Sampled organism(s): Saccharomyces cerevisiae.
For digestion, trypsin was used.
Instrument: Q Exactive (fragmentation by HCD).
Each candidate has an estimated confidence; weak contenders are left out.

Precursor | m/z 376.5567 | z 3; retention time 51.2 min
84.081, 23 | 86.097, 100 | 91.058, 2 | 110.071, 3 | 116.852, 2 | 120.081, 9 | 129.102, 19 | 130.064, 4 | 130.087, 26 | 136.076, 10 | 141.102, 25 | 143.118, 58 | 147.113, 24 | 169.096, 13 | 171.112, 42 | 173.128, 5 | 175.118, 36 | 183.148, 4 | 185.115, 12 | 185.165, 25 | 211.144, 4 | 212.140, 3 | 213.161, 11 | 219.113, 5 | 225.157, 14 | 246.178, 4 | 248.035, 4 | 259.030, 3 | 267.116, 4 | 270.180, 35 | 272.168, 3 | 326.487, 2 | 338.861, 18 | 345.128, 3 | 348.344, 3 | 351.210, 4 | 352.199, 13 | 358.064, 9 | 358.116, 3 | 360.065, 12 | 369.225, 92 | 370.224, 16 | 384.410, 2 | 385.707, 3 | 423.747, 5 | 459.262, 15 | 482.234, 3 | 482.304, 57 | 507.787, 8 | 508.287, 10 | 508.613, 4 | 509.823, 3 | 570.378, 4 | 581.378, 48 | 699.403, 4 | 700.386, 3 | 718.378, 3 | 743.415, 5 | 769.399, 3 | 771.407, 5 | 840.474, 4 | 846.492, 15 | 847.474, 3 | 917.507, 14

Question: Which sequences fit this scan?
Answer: LPAFERPAVK (99%)

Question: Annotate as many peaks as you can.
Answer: 84.081 (Imm-K-NH3) | 86.097 (Imm-L/I) | 120.081 (Imm-F) | 129.102 (y1-H2O) | 130.087 (y1-NH3) | 147.113 (y1) | 183.148 (a2) | 211.144 (b2) | 246.178 (y2) | 338.861 (y9(3+)) | 423.747 (y7(2+)) | 459.262 (y8(2+)) | 507.787 (y9(2+)) | 508.287 (y9(2+) iso1) | 570.378 (y5) | 699.403 (y6) | 846.492 (y7) | 917.507 (y8)